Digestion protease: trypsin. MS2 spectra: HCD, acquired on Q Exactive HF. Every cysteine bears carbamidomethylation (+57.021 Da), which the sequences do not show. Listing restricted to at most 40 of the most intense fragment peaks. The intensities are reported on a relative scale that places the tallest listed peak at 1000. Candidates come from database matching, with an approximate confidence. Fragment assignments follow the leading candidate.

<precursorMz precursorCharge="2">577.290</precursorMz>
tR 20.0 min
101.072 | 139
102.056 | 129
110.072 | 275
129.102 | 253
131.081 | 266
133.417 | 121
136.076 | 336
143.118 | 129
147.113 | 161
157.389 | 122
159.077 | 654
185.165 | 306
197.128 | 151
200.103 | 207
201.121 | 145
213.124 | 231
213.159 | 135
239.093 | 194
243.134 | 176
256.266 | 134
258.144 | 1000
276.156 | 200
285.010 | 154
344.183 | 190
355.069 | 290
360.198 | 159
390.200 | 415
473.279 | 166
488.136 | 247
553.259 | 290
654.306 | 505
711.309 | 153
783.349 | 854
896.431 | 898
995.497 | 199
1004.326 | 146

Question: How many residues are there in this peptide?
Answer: The peptide is 10 residues long.

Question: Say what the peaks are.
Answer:
147.113  y_1
276.156  y_2
390.200  y_3
553.259  y_4
654.306  y_5
783.349  y_6
896.431  y_7
995.497  y_8
159.077  b_2
258.144  b_3
129.102  y_1-H2O
131.081  a_2
185.165  internal-VI-CO
213.159  internal-VI
243.134  internal-IE
344.183  internal-IET
102.056  E immonium
136.076  Y immonium

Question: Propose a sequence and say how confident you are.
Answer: TGVIETYNEK, probability 99%

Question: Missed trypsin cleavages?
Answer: No missed sites.

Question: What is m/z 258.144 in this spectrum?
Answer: m/z 258.144 is b_3: the first 3 residues (TGV), charge 1+.

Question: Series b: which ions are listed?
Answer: b2 and b3.

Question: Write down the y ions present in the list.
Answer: y1, y2, y3, y4, y5, y6, y7 and y8.